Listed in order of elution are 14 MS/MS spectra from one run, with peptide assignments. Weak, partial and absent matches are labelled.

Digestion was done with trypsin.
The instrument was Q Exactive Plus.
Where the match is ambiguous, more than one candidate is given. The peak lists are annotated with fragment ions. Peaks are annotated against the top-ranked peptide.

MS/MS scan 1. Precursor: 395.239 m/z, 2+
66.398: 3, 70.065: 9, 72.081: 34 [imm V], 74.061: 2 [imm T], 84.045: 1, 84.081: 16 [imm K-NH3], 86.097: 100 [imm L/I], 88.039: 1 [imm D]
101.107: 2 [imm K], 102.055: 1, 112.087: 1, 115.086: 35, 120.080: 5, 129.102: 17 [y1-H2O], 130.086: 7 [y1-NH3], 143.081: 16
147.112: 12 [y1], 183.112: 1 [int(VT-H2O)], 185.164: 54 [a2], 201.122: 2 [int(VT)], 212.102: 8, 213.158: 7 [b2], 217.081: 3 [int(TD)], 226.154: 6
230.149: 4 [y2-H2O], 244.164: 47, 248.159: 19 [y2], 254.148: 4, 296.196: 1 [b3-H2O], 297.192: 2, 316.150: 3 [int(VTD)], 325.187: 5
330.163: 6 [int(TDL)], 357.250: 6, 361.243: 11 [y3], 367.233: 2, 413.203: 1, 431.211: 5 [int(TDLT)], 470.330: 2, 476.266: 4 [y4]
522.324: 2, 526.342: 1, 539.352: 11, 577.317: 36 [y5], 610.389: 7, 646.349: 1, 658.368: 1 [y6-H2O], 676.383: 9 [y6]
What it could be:
1) LVTDLTK	0.95
Formula: C35H64N8O12; Intensity explained: 67%

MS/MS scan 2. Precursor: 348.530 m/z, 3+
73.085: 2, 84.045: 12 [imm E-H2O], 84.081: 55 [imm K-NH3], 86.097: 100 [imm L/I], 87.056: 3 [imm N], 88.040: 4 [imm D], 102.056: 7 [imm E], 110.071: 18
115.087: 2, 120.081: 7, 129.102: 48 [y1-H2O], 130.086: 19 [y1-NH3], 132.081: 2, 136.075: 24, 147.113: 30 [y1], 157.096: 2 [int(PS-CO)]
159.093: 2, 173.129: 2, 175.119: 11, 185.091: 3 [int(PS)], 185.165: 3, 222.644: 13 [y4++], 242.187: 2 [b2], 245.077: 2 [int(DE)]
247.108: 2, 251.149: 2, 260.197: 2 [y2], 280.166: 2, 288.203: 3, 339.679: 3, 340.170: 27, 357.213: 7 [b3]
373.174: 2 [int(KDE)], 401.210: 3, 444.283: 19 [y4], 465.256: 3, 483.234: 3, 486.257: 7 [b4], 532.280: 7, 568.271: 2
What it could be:
1) LKDENPSIK	0.90
Formula: C45H78N12O16; Intensity explained: 72%

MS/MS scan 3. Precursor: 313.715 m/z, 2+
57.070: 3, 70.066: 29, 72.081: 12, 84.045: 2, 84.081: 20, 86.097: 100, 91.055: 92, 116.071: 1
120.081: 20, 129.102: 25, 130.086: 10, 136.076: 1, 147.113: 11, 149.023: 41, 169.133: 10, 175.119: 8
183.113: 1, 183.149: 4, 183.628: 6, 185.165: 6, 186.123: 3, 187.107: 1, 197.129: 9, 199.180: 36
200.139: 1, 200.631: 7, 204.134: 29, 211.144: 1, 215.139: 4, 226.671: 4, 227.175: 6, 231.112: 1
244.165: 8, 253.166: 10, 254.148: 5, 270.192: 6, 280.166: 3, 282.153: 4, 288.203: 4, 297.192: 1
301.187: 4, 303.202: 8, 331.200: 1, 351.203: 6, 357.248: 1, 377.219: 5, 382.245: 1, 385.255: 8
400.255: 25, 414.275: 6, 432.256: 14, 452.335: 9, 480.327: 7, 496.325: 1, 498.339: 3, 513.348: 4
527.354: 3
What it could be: not identified

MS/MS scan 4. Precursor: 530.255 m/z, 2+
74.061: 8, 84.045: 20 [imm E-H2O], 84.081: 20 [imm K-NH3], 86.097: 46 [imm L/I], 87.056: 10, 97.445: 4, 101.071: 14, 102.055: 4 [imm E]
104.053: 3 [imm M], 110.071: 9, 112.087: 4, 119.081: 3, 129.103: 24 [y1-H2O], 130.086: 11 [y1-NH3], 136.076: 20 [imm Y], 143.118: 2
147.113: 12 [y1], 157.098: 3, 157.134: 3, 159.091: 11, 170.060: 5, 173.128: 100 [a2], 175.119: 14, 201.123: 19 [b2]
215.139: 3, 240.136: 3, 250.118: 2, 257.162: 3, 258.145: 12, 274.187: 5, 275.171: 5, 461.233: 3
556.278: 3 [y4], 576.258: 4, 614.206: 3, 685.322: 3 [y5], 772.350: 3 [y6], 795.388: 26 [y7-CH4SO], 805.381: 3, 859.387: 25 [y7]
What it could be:
1) SLSSEM[Oxidation]YVK	0.85
2) none of these	0.15
Formula: C45H74N10O17S; Intensity explained: 72%

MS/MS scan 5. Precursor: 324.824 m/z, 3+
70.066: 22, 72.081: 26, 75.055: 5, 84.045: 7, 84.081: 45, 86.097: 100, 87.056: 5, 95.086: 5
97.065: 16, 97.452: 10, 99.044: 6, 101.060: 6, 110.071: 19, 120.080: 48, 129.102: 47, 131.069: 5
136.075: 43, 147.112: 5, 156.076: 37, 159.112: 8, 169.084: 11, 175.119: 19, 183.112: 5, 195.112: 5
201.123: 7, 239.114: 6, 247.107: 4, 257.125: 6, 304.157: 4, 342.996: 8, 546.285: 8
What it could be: not identified

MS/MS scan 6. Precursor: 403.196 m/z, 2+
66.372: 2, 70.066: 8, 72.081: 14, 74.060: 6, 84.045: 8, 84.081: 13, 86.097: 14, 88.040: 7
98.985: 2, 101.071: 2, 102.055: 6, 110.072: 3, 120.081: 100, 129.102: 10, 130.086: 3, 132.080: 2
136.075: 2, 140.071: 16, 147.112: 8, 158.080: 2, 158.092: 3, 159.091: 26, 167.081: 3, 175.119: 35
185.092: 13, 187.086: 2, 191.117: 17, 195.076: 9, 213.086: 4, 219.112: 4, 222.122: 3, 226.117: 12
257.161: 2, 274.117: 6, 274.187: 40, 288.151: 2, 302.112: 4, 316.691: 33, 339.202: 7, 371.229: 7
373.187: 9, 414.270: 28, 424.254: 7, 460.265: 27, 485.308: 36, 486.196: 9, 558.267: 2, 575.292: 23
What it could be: no confident match

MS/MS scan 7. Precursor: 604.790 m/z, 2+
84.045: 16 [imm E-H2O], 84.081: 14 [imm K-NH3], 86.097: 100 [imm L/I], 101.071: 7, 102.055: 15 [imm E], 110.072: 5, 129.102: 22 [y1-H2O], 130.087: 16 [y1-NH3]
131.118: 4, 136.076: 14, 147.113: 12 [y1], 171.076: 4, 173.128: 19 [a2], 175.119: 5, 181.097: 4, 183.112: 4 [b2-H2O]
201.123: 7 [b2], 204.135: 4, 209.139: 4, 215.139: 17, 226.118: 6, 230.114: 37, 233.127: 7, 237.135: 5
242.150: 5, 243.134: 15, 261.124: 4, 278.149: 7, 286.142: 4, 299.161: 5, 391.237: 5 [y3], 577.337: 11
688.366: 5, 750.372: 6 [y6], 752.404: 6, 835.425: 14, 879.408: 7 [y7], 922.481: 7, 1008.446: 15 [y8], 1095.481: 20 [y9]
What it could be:
1) ISEEETEMLK	0.95
Formula: C50H85N11O21S; Intensity explained: 57%

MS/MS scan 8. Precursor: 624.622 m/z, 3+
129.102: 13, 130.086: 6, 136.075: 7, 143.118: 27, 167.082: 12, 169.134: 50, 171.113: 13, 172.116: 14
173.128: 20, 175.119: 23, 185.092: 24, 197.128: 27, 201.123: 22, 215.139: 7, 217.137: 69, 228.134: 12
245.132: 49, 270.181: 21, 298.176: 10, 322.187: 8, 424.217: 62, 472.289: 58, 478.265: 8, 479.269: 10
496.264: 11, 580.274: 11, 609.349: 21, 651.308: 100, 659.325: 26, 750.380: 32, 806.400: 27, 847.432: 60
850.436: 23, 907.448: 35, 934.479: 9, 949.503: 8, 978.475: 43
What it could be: no confident match
Some peaks fit a peptide that may have been co-isolated: GIVATFYSHPR, charge 2, m/z 624.33; its peaks: 171.113 -> b2 | 175.119 -> y1 | 270.181 -> b3 | 496.264 -> y4 | 659.325 -> y5 | 907.448 -> y7 | 978.475 -> y8

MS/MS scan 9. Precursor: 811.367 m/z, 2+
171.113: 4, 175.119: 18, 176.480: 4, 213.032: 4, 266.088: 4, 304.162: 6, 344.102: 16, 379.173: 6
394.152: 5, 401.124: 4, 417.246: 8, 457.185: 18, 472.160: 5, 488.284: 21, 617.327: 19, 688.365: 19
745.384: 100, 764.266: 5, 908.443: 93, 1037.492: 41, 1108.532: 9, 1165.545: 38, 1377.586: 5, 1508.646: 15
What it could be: not identified

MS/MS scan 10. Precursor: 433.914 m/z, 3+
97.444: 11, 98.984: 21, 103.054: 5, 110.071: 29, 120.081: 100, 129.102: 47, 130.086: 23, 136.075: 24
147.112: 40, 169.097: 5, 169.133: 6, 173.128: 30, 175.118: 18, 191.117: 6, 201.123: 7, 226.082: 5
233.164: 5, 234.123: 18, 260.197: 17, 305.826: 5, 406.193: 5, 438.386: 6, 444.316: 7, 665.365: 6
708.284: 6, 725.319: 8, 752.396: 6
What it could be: none found

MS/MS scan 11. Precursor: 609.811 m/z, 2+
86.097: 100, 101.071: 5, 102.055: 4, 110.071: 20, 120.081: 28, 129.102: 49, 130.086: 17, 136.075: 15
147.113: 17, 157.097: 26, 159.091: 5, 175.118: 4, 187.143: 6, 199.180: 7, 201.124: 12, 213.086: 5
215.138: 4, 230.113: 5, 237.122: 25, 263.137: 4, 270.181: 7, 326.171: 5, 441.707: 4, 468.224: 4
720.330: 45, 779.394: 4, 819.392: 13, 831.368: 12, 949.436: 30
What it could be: no reliable match

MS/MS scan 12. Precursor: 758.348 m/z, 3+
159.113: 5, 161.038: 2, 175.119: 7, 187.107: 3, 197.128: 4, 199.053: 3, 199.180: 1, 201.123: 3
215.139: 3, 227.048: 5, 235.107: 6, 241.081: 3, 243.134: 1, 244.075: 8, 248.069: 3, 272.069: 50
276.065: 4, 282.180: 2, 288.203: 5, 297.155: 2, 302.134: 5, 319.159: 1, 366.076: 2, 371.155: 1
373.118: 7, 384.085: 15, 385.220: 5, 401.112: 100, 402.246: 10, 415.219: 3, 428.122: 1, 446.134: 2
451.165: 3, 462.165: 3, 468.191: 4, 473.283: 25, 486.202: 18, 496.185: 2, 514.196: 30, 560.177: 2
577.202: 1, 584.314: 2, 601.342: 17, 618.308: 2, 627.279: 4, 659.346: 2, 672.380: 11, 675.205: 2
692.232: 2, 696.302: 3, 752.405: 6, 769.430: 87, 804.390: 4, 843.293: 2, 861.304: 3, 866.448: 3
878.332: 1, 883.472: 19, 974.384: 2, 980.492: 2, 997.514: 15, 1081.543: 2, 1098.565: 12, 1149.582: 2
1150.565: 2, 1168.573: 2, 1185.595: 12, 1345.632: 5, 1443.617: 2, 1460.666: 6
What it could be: none found

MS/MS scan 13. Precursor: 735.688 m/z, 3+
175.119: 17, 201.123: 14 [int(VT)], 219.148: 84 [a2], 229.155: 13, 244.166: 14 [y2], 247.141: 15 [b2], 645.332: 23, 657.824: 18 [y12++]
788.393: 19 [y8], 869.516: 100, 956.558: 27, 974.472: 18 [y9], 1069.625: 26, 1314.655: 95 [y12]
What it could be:
1) FVTDEEGIPDKWMGLDAGPK	0.90
Formula: C99H149N23O32S; Intensity explained: 57%

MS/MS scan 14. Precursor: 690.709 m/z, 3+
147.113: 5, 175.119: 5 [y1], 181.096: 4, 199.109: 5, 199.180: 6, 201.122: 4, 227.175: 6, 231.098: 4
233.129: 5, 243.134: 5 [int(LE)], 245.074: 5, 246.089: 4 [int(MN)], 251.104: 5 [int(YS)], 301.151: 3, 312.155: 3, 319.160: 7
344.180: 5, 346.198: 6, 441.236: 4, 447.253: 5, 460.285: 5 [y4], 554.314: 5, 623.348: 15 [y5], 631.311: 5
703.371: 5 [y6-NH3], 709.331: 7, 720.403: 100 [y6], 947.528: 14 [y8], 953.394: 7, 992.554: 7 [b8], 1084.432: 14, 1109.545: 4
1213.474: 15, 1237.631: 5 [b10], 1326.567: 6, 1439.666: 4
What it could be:
1) VFKEVFLEMNIPYSVVR	0.90
Formula: C98H152N22O25S; Intensity explained: 54%